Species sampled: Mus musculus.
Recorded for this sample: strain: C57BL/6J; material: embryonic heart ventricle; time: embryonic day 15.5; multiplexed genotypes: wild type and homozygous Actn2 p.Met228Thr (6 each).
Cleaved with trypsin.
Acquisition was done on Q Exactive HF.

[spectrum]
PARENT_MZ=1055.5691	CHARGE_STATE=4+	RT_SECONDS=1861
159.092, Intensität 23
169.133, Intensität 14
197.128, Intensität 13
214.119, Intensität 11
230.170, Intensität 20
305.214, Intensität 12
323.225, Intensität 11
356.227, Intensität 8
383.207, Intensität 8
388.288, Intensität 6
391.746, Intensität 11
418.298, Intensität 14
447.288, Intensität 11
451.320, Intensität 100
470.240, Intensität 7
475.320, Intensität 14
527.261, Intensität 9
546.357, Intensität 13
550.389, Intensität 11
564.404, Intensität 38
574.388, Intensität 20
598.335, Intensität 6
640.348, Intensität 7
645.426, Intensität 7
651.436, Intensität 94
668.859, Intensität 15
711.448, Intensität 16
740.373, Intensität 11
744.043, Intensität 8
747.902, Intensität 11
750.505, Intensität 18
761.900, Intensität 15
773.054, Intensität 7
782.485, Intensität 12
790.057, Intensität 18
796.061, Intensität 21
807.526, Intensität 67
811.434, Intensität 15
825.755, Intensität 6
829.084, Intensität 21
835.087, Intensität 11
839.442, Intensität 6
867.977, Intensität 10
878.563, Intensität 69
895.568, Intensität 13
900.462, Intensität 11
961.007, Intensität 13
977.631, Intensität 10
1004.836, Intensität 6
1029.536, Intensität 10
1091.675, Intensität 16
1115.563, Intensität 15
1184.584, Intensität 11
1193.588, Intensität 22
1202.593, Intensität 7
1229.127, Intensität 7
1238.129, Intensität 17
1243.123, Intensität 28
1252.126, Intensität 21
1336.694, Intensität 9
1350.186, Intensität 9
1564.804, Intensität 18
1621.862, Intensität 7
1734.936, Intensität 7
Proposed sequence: [TMTpro]-LGVHALSC[Carbamidomethyl]HGWVLGEHGDSSVPVWSGVNVAGVSLK[TMTpro], probability 90%
Mods: a TMTpro tag on the N-terminus, carbamidomethylation on C8 and a TMTpro tag on K35
Precursor mass error: +4.2 ppm
Matched intensity: 77%
Observed mass: 4218.247 Da
Residues the ladder does not order: S7-H9, G14-E15, G17-D18, P22-V23, W24-V27
Fragment matches: 159.09 is immonium W, 169.13 is int VP-CO, 197.13 is int VP, 214.12 is int VN, 305.21 is tag ion, 356.23 is b4++, 383.21 is int PVW, 391.75 is b5++, 418.30 is b1, 451.32 is y1, 470.24 is int PVWS, 475.32 is b2, 527.26 is int PVWSG, 564.40 is y2, 574.39 is b3, 640.35 is b9++, 651.44 is y3, 668.86 is b10++, 711.45 is b4, 744.04 is b18+++, 750.51 is y4, 761.90 is b11++, 773.05 is b19+++, 782.49 is b5, 807.53 is y5, 811.43 is b12++, 835.09 is b21+++, 867.98 is b13++, 878.56 is y6, 895.57 is b6, 900.46 is b23+++, 961.01 is b15++, 977.63 is y7, 1029.54 is b16++, 1091.68 is y8, 1115.56 is b18++, 1193.59 is b20-H2O++, 1202.59 is b20++, 1243.12 is b21-H2O++, 1252.13 is b21++, 1350.19 is b23++, 1621.86 is b12, 1734.94 is b13